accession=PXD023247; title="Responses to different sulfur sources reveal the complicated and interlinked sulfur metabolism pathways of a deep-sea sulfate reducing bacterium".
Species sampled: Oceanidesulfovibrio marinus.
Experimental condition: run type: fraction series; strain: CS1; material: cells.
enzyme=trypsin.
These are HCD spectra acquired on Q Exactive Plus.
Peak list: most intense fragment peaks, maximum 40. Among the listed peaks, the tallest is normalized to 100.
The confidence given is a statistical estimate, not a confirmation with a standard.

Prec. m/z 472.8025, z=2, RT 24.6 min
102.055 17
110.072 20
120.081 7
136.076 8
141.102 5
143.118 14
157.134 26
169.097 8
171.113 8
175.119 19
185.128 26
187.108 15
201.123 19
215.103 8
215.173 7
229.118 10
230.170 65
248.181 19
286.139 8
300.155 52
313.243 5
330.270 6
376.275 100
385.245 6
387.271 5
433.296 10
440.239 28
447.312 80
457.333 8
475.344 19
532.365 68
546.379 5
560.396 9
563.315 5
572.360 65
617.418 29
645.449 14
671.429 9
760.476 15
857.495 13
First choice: LADLGVK[TMT6plex] - 0.99
Molecular formula: C40[13C]4H78N9[15N]O12 | Calculated monoisotopic mass: 943.5905 Da | Precursor mass error: -0.1 ppm | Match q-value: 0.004 | Measured neutral mass: 943.590 Da | Residues whose order the peaks leave open: L1-A2
Identified fragments: 157.13 a2; 185.13 b2; 230.17 whole tag; 286.14 internal DLG; 300.16 b3; 376.28 y1; 457.33 y2-H2O; 475.34 y2; 532.37 y3; 645.45 y4; 760.48 y5